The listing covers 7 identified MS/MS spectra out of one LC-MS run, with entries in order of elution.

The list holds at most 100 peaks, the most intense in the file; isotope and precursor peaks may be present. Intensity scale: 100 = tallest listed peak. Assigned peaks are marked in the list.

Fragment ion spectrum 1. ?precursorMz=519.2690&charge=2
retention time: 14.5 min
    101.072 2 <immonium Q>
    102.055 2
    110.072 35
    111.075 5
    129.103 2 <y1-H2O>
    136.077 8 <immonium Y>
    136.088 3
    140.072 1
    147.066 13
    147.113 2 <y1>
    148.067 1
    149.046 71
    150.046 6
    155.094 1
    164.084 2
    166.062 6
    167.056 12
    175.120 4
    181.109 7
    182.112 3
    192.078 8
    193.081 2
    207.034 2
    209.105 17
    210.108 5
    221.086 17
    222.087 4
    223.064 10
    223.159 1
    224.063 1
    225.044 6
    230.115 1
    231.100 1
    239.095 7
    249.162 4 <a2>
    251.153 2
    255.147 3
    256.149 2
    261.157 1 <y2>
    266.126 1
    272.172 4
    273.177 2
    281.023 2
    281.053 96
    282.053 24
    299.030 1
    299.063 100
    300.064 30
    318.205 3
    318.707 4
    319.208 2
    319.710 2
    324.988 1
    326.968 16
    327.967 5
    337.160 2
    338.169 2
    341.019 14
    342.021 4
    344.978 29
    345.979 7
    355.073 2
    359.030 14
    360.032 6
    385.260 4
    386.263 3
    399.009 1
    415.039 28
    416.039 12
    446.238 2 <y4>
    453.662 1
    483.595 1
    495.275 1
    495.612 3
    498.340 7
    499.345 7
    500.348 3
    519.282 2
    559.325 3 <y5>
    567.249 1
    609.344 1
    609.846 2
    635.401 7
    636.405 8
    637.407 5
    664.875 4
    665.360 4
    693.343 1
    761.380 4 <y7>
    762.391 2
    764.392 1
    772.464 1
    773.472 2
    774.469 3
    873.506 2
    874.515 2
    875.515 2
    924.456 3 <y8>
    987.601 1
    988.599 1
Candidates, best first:
1. IYSDIGQNK (prob. 0.90)
Protein: Hydroxyacylglutathione hydrolase, mitochondrial (GLO4, Q12320)
Location: 212-220
Likely also present: AHQTELTHHLLPR, charge 3, m/z 518.29; its peaks: 175.120 y1; 209.105 b2; 272.172 y2; 385.260 y3; 498.340 y4; 635.401 y5; 772.464 y6; 873.506 y7

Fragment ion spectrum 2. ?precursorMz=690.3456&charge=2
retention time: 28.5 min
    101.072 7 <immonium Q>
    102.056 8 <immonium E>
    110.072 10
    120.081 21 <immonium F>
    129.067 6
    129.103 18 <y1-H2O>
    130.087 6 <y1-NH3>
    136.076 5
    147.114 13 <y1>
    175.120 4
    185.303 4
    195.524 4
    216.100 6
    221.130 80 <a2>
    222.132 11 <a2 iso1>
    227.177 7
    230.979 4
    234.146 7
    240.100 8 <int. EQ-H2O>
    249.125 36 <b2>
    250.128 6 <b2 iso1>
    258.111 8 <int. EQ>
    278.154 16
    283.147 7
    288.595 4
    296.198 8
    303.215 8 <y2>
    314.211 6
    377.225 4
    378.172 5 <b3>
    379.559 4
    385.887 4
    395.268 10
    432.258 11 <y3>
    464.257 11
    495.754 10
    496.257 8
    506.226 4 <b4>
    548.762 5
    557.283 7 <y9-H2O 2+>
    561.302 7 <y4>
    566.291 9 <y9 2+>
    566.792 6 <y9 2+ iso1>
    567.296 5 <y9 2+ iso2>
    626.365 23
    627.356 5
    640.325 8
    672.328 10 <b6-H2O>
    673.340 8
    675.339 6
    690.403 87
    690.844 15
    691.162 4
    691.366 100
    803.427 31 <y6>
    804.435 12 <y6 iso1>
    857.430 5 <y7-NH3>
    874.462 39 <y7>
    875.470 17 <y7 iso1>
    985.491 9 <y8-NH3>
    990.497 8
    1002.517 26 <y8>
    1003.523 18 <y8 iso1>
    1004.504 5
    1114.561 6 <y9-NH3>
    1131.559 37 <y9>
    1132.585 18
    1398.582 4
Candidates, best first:
1. TFEQALEEERK (prob. 0.99)
Protein: Mitochondrial translation factor 2 (MTF2, P10849)
Location: 45-55

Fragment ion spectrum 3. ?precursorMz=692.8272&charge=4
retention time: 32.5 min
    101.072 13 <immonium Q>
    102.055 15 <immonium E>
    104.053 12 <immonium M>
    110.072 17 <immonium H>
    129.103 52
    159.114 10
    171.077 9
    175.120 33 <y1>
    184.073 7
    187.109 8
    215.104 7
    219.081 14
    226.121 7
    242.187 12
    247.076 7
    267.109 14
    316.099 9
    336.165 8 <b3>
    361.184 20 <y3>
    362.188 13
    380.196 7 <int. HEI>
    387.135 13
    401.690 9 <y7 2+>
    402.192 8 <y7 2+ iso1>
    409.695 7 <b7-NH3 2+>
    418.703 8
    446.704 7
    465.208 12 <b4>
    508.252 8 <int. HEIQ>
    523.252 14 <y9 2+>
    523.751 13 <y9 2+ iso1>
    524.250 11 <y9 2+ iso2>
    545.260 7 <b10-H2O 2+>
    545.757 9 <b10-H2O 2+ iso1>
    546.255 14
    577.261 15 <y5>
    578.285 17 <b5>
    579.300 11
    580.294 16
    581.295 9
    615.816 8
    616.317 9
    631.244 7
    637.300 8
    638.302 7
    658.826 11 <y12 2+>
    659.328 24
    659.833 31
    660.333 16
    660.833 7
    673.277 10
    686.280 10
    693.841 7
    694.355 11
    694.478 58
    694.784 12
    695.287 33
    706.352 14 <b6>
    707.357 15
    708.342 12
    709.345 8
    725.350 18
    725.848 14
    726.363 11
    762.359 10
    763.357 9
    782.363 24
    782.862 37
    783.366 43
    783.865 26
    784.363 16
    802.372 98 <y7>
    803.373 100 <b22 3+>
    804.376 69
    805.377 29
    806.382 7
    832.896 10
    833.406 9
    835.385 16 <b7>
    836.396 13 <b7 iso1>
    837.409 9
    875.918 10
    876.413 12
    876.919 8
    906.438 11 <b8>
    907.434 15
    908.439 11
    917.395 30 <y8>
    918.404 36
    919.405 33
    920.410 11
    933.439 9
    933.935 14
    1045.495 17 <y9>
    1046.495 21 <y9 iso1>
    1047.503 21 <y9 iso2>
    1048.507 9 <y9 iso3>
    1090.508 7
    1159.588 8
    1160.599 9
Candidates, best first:
1. TPHEIQEANSVDMSALKDPQTDADR (prob. 0.99)
Protein: Cytochrome b-c1 complex subunit Rieske, mitochondrial (RIP1, P08067)
Location: 122-146

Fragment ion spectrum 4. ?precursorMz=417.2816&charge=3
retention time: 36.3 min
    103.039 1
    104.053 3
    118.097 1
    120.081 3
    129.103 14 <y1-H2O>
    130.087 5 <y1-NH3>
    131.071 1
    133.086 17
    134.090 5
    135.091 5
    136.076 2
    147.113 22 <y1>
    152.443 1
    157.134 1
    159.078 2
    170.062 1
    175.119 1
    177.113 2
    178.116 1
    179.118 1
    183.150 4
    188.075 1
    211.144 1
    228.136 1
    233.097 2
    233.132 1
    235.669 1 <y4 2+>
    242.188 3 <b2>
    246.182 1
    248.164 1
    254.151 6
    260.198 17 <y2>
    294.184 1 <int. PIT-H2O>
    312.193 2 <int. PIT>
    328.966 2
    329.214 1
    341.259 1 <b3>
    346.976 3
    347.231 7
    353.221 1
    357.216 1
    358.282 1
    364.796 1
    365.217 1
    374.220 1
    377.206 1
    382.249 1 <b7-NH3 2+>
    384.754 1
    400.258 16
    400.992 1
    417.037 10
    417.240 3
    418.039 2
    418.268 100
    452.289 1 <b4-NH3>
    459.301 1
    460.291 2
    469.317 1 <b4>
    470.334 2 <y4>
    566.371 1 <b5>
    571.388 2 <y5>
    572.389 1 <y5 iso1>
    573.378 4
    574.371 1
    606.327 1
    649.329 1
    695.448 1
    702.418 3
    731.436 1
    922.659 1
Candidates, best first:
1. KLVQPITPIIK (prob. 0.99)
Protein: Cytochrome c oxidase assembly protein COX18, mitochondrial (COX18, P53239)
Location: 91-101

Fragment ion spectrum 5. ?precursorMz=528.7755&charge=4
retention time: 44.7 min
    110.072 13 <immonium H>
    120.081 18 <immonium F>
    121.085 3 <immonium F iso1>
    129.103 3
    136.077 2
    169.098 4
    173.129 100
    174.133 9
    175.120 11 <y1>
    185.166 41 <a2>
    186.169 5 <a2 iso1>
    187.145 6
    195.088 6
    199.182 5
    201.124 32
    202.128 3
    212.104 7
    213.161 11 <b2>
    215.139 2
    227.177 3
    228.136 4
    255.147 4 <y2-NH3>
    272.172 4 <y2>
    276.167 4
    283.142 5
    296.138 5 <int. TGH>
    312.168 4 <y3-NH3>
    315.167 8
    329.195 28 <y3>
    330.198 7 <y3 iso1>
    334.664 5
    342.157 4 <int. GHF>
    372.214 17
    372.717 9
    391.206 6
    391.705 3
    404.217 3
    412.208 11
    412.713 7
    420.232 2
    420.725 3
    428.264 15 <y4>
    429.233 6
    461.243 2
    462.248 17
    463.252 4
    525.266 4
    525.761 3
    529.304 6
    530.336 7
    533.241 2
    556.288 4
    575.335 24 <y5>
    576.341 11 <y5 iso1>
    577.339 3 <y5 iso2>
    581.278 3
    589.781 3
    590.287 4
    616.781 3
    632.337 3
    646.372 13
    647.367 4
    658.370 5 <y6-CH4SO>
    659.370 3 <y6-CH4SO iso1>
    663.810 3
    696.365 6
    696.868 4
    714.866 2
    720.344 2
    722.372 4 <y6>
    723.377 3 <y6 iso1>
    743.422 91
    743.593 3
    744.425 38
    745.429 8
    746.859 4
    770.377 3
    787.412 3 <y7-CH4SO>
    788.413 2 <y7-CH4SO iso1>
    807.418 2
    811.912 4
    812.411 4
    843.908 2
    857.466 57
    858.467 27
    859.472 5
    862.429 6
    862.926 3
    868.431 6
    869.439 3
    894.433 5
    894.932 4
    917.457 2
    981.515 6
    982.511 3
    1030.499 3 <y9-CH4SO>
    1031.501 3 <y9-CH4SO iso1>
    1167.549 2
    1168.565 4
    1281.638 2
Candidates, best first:
1. VILTGHFLHNEEM(ox)FVGPR (prob. 0.90)
Protein: Cytochrome oxidase assembly protein SHY1 (SHY1, P53266)
Location: 133-150
Likely also present: SINPAIWTR, charge 2, m/z 529.29; its peaks: 201.124 b2; 276.167 y2; 315.167 b3; 462.248 y3; 646.372 y5; 743.422 y6; 857.466 y7

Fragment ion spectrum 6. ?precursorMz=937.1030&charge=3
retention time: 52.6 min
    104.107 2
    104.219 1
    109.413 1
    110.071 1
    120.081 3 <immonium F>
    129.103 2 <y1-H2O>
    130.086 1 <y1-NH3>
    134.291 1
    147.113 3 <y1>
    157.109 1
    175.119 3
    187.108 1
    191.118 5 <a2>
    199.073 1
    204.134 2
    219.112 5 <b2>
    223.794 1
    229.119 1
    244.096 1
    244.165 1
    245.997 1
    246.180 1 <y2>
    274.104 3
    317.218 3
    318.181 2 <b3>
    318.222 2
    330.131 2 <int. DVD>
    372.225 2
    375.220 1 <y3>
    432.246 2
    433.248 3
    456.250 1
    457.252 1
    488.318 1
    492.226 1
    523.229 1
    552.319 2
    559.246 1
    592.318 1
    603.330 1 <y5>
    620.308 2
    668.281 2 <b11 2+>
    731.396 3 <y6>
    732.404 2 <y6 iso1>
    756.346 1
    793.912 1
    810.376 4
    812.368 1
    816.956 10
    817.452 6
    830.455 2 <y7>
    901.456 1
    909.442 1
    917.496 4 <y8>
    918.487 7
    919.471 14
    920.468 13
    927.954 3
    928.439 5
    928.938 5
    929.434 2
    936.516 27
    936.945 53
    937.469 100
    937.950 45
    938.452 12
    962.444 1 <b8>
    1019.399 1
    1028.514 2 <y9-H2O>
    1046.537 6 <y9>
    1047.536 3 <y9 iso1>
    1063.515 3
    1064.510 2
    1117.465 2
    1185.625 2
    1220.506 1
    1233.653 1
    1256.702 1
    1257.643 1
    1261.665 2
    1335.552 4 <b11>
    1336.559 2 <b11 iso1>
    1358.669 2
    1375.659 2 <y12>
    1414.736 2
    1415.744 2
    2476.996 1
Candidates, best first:
1. AFVEEKEEEEDVDDVESVQDLEVK (prob. 0.99)
Protein: Ribonuclease Z (TRZ1, P36159)
Location: 808-831

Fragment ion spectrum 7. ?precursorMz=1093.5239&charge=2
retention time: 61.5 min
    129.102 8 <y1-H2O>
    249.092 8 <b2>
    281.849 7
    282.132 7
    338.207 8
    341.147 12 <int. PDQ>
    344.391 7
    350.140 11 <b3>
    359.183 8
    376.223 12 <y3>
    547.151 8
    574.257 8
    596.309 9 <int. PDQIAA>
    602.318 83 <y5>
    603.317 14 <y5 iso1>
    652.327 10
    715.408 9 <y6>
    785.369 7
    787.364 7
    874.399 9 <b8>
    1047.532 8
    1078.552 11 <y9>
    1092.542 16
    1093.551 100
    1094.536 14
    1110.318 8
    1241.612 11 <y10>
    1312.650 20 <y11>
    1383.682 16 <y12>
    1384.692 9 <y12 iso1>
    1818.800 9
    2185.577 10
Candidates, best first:
1. TM(ox)TPDQIAAYESFIPETQK (prob. 0.99)
Protein: Octanoyltransferase, mitochondrial (LIP2, Q06005)
Location: 132-150

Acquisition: Species sampled: Saccharomyces cerevisiae. Conditions of this sample: material: mitochondria; genotype: wild type; method: Orbitrap Exploris 480, DDA positive mode. Proteolytic enzyme: trypsin. Fragmentation type: HCD.